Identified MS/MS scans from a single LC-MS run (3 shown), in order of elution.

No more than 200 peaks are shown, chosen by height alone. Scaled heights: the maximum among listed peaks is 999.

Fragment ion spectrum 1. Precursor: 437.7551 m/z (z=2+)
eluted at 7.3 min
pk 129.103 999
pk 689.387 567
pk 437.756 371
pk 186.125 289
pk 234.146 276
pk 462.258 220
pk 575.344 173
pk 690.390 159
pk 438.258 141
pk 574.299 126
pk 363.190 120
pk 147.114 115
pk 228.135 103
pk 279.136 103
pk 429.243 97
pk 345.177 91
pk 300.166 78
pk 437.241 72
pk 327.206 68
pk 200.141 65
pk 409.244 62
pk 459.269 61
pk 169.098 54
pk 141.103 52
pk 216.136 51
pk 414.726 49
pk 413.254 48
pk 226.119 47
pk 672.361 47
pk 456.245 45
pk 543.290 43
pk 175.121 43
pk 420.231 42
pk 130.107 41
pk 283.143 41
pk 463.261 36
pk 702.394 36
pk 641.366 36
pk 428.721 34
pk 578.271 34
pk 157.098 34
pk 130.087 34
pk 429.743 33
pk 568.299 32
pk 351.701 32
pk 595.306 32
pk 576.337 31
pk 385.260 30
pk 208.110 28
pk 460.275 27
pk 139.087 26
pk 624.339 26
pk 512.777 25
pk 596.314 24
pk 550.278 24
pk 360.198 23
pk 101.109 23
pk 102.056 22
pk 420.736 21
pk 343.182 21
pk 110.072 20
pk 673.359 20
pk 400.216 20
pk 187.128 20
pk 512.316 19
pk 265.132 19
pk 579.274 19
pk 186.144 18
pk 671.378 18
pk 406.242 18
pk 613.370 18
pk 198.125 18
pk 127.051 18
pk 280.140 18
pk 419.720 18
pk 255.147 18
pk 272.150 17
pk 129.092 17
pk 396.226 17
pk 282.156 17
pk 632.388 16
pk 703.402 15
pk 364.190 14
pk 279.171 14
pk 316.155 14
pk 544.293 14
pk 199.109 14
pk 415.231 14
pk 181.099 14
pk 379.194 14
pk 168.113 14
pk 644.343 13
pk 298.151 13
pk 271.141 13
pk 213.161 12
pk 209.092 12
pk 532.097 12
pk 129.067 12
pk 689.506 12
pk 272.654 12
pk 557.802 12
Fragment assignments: y1 = 147.114 | y2 = 234.146 | y3 = 363.190 | y4 = 462.258 | y5 = 575.344 | y6 = 689.387 | y7^2 = 409.244 | b2 = 186.125 | b3 = 300.166 | b4 = 413.254 | b6 = 641.366 | y1-H2O = 129.103 | y1-NH3 = 130.087 | y2-H2O = 216.136 | y3-H2O = 345.177 | y5-H2O^2 = 279.171 | y6-H2O = 671.378 | y6-NH3 = 672.361 | b2-H2O = 168.113 | b2-NH3 = 169.098 | b3-H2O = 282.156 | b3-NH3 = 283.143 | b4-NH3 = 396.226 | b4-H2O^2 = 198.125 | b6-NH3 = 624.339 | a4 = 385.260 | a6 = 613.370 | p-NH3^2 = 429.243 | p^2 = 437.756 | internal-NI-CO = 200.141 | internal-IV = 213.161 | internal-NI = 228.135 | internal-NIV = 327.206 | internal-NIVE = 456.245 | imm K = 101.109 | imm E = 102.056 | y1-H2O isotope = 130.107 | b2 isotope = 187.128 | y3 isotope = 364.190 | p-NH3^2 isotope = 429.743 | p^2 isotope = 438.258 | y4 isotope = 463.261 | y6-NH3 isotope = 673.359 | y6 isotope = 690.390
Peptide matches:
1. GKNIVESK	almost certain
Formula: C37H67N11O13
Cleavages seen: 7 of 7

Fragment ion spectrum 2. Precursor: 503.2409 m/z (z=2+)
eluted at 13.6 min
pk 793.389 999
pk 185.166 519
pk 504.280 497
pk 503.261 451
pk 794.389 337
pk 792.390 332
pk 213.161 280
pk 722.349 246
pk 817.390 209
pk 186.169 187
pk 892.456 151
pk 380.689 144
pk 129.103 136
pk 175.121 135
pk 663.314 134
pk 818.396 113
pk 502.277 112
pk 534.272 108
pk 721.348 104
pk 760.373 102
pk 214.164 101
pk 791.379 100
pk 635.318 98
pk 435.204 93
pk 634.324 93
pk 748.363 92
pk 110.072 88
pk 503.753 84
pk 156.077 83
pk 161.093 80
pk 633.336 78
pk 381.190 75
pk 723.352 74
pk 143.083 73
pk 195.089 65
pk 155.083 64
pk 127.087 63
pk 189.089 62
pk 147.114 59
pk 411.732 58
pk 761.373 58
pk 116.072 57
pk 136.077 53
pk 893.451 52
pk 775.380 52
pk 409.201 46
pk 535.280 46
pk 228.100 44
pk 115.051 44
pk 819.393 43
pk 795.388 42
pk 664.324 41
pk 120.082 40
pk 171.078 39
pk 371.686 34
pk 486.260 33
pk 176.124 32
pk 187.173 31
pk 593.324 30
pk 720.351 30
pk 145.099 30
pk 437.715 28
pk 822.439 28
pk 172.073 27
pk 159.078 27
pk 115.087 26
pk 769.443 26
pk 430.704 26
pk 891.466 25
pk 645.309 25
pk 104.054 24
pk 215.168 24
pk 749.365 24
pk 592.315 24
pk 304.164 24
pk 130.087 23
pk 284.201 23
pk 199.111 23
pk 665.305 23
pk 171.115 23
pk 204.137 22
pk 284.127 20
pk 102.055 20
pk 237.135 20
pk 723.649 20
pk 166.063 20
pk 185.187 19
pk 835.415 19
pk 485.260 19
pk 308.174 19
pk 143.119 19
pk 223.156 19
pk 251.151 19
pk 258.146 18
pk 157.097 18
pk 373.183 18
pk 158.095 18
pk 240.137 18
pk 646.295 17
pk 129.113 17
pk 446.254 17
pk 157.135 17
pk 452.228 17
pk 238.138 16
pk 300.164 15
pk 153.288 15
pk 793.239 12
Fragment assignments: y1 = 175.121 | y2 = 304.164 | y3 = 435.204 | y4 = 534.272 | y5 = 663.314 | y6 = 760.373 | y6^2 = 380.689 | y7 = 817.390 | y7^2 = 409.201 | b2 = 189.089 | y1-NH3 = 158.095 | y5-H2O = 645.309 | y5-NH3 = 646.295 | y6-H2O^2 = 371.686 | b2-H2O = 171.078 | b3-H2O = 228.100 | a2 = 161.093 | internal-GPE = 284.127 | imm E = 102.055 | imm M = 104.054 | imm R = 129.113 | y1 isotope = 176.124 | y6^2 isotope = 381.190 | y4 isotope = 535.280 | y5 isotope = 664.324 | y6 isotope = 761.373 | y7 isotope = 818.396 | y7 2nd isotope = 819.393
Peptide matches:
1. STGPEVMER	almost certain
Formula: C40H68N12O16S
Cleavages seen: 7 of 8

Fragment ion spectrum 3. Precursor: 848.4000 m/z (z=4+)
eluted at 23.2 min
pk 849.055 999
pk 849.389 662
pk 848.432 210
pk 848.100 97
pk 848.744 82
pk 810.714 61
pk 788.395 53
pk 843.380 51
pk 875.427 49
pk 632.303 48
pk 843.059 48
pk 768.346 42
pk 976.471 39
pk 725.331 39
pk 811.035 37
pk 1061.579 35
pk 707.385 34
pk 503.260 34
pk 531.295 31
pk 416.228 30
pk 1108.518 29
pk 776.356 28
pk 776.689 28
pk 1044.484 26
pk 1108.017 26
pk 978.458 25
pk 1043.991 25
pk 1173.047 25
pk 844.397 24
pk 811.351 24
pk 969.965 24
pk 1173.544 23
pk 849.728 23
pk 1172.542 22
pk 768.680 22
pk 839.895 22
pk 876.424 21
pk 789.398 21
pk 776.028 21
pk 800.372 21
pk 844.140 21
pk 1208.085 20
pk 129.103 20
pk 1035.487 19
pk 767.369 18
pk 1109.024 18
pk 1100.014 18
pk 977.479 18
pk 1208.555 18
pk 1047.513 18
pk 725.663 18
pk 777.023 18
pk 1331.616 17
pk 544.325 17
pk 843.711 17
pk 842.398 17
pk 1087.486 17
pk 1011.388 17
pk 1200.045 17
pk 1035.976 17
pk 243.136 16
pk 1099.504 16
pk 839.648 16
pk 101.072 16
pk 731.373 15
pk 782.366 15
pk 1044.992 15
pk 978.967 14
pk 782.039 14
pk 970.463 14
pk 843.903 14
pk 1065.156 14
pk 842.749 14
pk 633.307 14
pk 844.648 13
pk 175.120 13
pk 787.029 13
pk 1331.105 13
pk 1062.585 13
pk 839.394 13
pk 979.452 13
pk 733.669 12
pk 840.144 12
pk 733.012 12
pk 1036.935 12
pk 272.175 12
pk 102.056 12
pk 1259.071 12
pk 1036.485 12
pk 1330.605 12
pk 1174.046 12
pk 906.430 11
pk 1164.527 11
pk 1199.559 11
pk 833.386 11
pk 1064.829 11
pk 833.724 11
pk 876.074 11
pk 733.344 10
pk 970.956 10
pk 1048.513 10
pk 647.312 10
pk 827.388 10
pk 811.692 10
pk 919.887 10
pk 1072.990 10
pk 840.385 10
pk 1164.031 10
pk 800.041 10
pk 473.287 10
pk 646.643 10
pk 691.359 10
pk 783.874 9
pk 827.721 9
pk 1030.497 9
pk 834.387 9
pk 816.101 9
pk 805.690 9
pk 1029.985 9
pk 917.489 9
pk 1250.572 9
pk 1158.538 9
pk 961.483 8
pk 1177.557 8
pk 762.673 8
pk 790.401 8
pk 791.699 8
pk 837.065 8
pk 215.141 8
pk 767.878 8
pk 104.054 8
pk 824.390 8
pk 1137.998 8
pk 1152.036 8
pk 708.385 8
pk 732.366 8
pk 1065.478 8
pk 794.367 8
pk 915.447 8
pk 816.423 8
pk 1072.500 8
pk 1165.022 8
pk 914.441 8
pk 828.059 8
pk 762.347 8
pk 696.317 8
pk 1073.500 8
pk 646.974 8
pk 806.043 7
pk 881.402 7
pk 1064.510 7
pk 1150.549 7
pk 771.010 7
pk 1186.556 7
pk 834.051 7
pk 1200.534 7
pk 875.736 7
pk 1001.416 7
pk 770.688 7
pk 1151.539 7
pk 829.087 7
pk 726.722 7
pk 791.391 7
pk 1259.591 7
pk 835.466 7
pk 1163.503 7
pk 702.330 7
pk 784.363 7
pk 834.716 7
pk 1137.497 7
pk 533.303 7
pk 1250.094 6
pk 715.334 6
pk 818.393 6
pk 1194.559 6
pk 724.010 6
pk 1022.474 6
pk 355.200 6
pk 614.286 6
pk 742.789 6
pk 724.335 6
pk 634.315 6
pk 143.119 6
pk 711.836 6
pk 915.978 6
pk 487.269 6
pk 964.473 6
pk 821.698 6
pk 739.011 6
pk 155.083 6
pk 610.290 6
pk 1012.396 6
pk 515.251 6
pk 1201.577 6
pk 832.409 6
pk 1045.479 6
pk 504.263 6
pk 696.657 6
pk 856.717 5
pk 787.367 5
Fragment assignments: y1 = 175.120 | y4 = 416.228 | y5 = 503.260 | y6 = 632.303 | y7 = 731.373 | y8 = 788.395 | y9 = 875.427 | y10 = 976.471 | y11 = 1047.513 | y19^3 = 702.330 | y28^3 = 1064.510 | b9^2 = 515.251 | b10 = 1158.538 | b15^2 = 914.441 | b16^2 = 978.458 | b17^2 = 1043.991 | b17^3 = 696.317 | b18^2 = 1108.017 | b18^3 = 739.011 | b19^2 = 1172.542 | b19^3 = 782.039 | b21^3 = 839.394 | b23^2 = 1330.605 | y6-H2O = 614.286 | b16-NH3^2 = 969.965 | b17-NH3^2 = 1035.487 | b18-NH3^2 = 1099.504 | b19-NH3^2 = 1164.031 | b20-NH3^2 = 1199.559 | a1 = 101.072 | p-H2O^4 = 843.903 | p-NH3^4 = 844.140 | imm E = 102.056 | imm M = 104.054 | y5 isotope = 504.263 | y6 isotope = 633.307 | y6 2nd isotope = 634.315 | b17^3 isotope = 696.657 | y8 isotope = 789.398 | y8 2nd isotope = 790.401 | p-NH3^4 isotope = 844.397 | p-NH3^4 2nd isotope = 844.648 | y9 isotope = 876.424 | b16-NH3^2 isotope = 970.463 | y10 isotope = 977.479 | b16^2 isotope = 978.967 | b17^2 isotope = 1044.484 | b17^2 2nd isotope = 1044.992 | y11 isotope = 1048.513 | b18-NH3^2 isotope = 1100.014 | b18^2 isotope = 1108.518 | b18^2 2nd isotope = 1109.024 | b19-NH3^2 isotope = 1164.527 | b19-NH3^2 2nd isotope = 1165.022 | b19^2 isotope = 1173.047 | b19^2 2nd isotope = 1173.544 | b19^2 3rd isotope = 1174.046 | b23^2 isotope = 1331.105 | b23^2 2nd isotope = 1331.616
Peptide matches:
1. QADSTIRQEEQQRQEQMQEATSGVESGPSR	almost certain
Formula: C133H220N46O56S
Cleavages seen: 17 of 29

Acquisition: Sample conditions: material: cells; genotype: wild type; treatment: electron donor: methanol; dose: 20 mM; medium: sulfate basal medium with cobalt and vitamin B12; time: mid-exponential phase. The peptides result from digestion with trypsin. Acquisition: HCD on Orbitrap Exploris 480.